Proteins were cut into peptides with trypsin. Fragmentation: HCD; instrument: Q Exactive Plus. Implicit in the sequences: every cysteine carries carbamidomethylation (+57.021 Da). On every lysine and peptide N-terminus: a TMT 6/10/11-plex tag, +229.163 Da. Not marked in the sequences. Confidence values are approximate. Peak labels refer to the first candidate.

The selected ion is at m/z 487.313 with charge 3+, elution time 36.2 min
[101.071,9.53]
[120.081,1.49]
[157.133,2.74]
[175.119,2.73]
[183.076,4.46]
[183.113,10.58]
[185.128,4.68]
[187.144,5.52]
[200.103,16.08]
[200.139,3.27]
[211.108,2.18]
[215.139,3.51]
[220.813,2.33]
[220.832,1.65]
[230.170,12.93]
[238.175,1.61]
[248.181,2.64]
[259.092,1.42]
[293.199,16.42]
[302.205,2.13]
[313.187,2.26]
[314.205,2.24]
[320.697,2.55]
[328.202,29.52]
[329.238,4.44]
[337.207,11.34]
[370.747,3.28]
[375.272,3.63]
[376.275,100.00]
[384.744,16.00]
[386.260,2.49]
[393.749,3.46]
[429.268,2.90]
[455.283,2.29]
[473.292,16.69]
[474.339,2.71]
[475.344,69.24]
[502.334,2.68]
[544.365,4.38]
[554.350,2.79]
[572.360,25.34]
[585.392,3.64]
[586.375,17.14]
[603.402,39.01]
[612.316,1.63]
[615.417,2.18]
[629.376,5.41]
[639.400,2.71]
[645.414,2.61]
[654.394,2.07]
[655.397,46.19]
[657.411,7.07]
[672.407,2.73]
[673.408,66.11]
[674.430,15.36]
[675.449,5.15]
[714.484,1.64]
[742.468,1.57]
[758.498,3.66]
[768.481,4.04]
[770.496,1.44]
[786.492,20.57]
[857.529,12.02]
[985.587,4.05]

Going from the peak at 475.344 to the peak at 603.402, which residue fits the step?
The gap amounts to 128.058; the matching residue is glutamine (Q) at residue mass 128.059.

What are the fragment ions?
m/z 101.071: imm. Q
m/z 157.133: int. LA-CO
m/z 185.128: int. LA
m/z 187.144: int. TL-CO
m/z 200.103: int. AQ
m/z 215.139: int. TL
m/z 230.170: tag ion
m/z 238.175: y2(2+)
m/z 302.205: y3(2+)
m/z 313.187: int. LAQ
m/z 314.205: int. VTL
m/z 329.238: b1
m/z 376.275: y1
m/z 386.260: b2
m/z 455.283: b3-H2O
m/z 473.292: b3
m/z 475.344: y2
m/z 544.365: a4
m/z 554.350: b4-H2O
m/z 572.360: b4
m/z 585.392: y3-H2O
m/z 586.375: y3-NH3
m/z 603.402: y3
m/z 645.414: a5
m/z 655.397: b5-H2O
m/z 657.411: y4-NH3
m/z 673.408: b5
m/z 758.498: a6
m/z 768.481: b6-H2O
m/z 770.496: y5-NH3
m/z 786.492: b6
m/z 857.529: b7
m/z 985.587: b8

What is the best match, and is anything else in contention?
1) VGSVTLAQVK	99%

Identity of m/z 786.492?
The peak at m/z 786.492 is the ion b6, which here means the first 6 residues (VGSVTL), charge 1+.

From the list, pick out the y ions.
y1, y2 and y3.

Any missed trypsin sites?
No, none.